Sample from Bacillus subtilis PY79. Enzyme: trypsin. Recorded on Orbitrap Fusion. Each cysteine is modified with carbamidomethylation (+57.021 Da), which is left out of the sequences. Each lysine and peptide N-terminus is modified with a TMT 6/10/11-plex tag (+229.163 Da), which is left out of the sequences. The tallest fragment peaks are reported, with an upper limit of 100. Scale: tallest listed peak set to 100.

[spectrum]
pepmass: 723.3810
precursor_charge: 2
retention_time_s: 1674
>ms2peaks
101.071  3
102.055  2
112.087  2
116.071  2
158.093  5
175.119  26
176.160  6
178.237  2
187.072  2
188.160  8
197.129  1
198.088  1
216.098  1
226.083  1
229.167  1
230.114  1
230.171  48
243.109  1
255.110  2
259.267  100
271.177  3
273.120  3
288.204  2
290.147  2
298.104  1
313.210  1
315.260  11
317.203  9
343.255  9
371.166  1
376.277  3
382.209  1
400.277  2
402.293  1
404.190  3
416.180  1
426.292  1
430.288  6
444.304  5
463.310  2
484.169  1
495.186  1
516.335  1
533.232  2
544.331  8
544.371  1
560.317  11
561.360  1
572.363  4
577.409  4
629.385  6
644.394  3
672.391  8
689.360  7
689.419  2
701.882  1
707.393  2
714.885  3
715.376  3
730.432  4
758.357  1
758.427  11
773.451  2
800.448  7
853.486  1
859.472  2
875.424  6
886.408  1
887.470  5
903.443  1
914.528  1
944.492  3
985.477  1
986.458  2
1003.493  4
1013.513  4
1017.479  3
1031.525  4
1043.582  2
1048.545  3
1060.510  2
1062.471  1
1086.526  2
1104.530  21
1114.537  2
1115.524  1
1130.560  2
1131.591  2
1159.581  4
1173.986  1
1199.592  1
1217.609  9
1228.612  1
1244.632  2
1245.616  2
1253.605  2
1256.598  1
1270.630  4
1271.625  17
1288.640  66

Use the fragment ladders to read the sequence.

The 2+ precursor at m/z 723.3810 corresponds to a neutral mass of 1444.747 Da.

With water plus a proton (19.018) as the starting point, the y ladder from the C-terminus reads:
y1 175.119: +156.101 = R
y2 290.147: +115.028 = D
y3 404.190: +114.043 = N
y4 533.232: +129.042 = E
Last y ion to whole peptide (MH+): 912.52 = a stretch of undetermined residues

Here is the b series, read from the N-terminus and starting from a proton (1.007):
b1 317.203: +316.196 = S with the terminal +229.16
b2 430.288: +113.085 = L/I
b3 544.331: +114.043 = N
b4 672.391: +128.060 = Q
b5 800.448: +128.057 = Q

Between the cleavages of b 800.448 and y 533.232, by the precursor mass: 113.08 = L/I

Calculated mass 1444.747 Da; matched peptide SINQQIENDR. The ladders do not distinguish L from I.

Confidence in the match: 99%
Annotation: imm Q 101.071, imm E 102.055, imm R-NH3 112.087, y1-NH3 158.093, y1 175.119, cleaved tag 230.171, y2-NH3 273.120, y2 290.147, b1 317.203, a2 402.293, y3 404.190, b2 430.288, a3 516.335, y4 533.232, b3 544.331, a4 644.394, b4 672.391, b5 800.448